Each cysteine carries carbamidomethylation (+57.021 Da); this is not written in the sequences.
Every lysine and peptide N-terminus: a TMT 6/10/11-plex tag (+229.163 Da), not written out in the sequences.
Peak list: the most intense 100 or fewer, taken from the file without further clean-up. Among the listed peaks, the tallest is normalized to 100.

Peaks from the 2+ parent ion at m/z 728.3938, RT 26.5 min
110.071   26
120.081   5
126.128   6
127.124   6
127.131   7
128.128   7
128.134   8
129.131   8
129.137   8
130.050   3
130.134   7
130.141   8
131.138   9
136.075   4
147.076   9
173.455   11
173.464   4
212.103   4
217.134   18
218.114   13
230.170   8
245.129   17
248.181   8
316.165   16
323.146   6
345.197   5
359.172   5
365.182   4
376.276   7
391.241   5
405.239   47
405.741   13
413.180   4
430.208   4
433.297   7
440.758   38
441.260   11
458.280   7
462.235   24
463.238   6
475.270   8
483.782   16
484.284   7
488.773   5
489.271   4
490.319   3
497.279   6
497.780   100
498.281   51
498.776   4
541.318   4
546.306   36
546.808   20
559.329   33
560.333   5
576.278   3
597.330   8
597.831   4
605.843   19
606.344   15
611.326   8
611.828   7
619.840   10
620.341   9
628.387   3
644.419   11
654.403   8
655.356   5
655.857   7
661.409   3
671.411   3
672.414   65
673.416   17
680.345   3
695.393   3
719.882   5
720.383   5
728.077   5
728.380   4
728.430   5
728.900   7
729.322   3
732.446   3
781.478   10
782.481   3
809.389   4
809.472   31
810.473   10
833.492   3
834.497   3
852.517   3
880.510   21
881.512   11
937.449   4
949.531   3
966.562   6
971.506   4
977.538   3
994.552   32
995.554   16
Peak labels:
147.076  y1
218.114  y2
365.182  y3
462.235  y4
576.278  y5
345.197  b1
458.280  b2
559.329  b3
672.414  b4
809.472  b5
405.239  b5++
880.510  b6
440.758  b6++
994.552  b7
497.780  b7++
546.306  b8++
619.840  b9++
655.356  b10++
541.318  b3-H2O
654.403  b4-H2O
488.773  b7-H2O++
611.326  b9-NH3++
644.419  a4
781.478  a5
852.517  a6
966.562  a7
719.882  p-NH3++
212.103  NP internal
217.134  PF-CO internal
245.129  PF internal
316.165  PFA internal
323.146  HAN internal
359.172  NPF internal
430.208  ANPF internal
110.071  imm H
120.081  imm F
230.170  tag ion
126.128  tag reporter
127.124  tag reporter
127.131  tag reporter
128.128  tag reporter
128.134  tag reporter
129.131  tag reporter
129.137  tag reporter
130.134  tag reporter
130.141  tag reporter
131.138  tag reporter
405.741  b5++ 13C
441.260  b6++ 13C
463.238  y4 13C
489.271  b7-H2O++ 13C
498.281  b7++ 13C
546.808  b8++ 13C
560.333  b3 13C
611.828  b9-NH3++ 13C
620.341  b9++ 13C
655.857  b10++ 13C
673.416  b4 13C
720.383  p-NH3++ 13C
782.481  a5 13C
810.473  b5 13C
881.512  b6 13C
995.554  b7 13C
Best match: DITIHANPFAQ (99%)
Modifications: only the fixed ones; Monoisotopic mass: 1454.7721 Da; Precursor mass error: +0.7 ppm; Share of listed intensity explained: 82%; Cleavages seen: 10 of 10; Protein match: Peptidyl-prolyl cis-trans isomerase-like 3 (PPIL3, Q9H2H8); Location: 151-161; Species: Homo sapiens; Precursor neutral mass: 1454.773 Da; Order not fixed by the main ion series: none

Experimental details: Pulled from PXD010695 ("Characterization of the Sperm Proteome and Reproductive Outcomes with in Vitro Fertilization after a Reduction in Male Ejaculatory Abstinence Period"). The biological material was derived from Homo sapiens. Recorded for this sample: material: sperm from semen; clinical group: normal. Proteins were proteolysed with trypsin. The fragmentation method was HCD, and the measurements were made on Orbitrap Fusion.